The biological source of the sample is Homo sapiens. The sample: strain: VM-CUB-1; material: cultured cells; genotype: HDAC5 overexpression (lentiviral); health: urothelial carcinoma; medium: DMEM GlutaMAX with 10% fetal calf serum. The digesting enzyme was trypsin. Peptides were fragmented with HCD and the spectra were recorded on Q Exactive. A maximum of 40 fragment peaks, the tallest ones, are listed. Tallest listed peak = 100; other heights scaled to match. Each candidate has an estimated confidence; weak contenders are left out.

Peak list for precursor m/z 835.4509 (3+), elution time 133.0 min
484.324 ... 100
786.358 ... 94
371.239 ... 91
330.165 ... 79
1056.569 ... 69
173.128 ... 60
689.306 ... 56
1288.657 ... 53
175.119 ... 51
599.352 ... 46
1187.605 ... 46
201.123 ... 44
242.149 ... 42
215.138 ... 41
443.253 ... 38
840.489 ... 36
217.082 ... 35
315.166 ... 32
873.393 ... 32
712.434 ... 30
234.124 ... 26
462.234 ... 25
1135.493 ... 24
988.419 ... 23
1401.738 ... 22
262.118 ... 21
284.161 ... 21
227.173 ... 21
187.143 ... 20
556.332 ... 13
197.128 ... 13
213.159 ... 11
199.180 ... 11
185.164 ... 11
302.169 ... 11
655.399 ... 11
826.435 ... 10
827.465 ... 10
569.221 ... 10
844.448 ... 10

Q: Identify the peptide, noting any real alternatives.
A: SLNFVSTLLQITMSEQLDLPVR
Probability: 99%

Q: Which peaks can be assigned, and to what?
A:
mz,ion
173.13,a2
175.12,y1
187.14,int(TL-CO)
197.13,int(PV)
199.18,int(LL-CO)
201.12,b2
215.14,int(TL)
227.17,int(LL)
234.12,int(NF-CO)
242.15,int(LQ)
262.12,int(NF)
284.16,int(STL-H2O)
302.17,int(STL)
315.17,b3
371.24,y3
462.23,b4
484.32,y4
599.35,y5
712.43,y6
840.49,y7
844.45,b8-H2O
1056.57,y9
1187.61,y10
1288.66,y11
1401.74,y12
Likely also present: TDLLIVLSDVEGLFDSPPGSDDAK, 3+, precursor 835.08. Ions: b2 217.08, b3 330.17, b4 443.25, b5 556.33, b6 655.40, y7 689.31, y8 786.36, y9 873.39, y10 988.42, y11 1135.49